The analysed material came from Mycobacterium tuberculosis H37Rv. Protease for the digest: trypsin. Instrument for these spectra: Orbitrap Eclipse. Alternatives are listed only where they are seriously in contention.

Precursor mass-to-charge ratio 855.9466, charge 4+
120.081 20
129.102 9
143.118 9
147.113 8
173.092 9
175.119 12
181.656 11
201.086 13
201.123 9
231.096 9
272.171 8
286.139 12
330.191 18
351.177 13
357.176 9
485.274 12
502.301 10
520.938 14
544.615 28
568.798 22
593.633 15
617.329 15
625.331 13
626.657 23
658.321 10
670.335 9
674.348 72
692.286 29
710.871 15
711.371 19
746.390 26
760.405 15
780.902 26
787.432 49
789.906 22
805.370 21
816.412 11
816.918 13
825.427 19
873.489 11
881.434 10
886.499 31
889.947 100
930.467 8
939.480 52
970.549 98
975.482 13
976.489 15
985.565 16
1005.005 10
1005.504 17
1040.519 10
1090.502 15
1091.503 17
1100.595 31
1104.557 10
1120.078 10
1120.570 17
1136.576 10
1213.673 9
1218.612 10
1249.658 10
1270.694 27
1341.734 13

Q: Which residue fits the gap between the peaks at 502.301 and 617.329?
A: Measured gap 115.028 versus residue mass 115.027: a match to aspartate (D).

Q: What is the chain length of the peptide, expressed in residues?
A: 35 residues long.

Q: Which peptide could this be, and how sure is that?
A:
- HGGVKPANFLDIGGGASAEVMAAGLDVVLGDQQVK | very strong, 99%

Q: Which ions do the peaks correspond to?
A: 120.081 = immonium F, 129.102 = y1-H2O, 147.113 = y1, 173.092 = AE-CO internal, 201.086 = AE internal, 286.139 = DIG internal, 351.177 = b4, 357.176 = AGLD internal, 485.274 = y4-NH3, 502.301 = y4, 568.798 = b11²⁺, 593.633 = b19³⁺, 617.329 = y5, 625.331 = b12²⁺, 626.657 = b20³⁺, 658.321 = PANFLD internal, 670.335 = b21³⁺, 674.348 = y6, 710.871 = b15²⁺, 711.371 = b15²⁺+i, 746.390 = b16²⁺, 780.902 = b17-H2O²⁺, 787.432 = y7, 789.906 = b17²⁺, 816.412 = b18-H2O²⁺, 816.918 = b18-NH3²⁺, 825.427 = b18²⁺, 881.434 = b19-NH3²⁺, 886.499 = y8, 889.947 = b19²⁺, 930.467 = b20-H2O²⁺, 939.480 = b20²⁺, 985.565 = y9, 1005.005 = b21²⁺, 1005.504 = b21²⁺+i, 1040.519 = b22²⁺, 1100.595 = y10, 1104.557 = b24²⁺, 1136.576 = b11, 1213.673 = y11, 1218.612 = b26²⁺, 1249.658 = b12, 1270.694 = y12, 1341.734 = y13

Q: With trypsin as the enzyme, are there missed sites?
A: No missed cleavages.

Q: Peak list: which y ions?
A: y1, y4, y5, y6, y7, y8, y9, y10, y11, y12 and y13.

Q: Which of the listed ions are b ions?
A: b4, b11, b12, b15, b16, b17, b18, b19, b20, b21, b22, b24 and b26.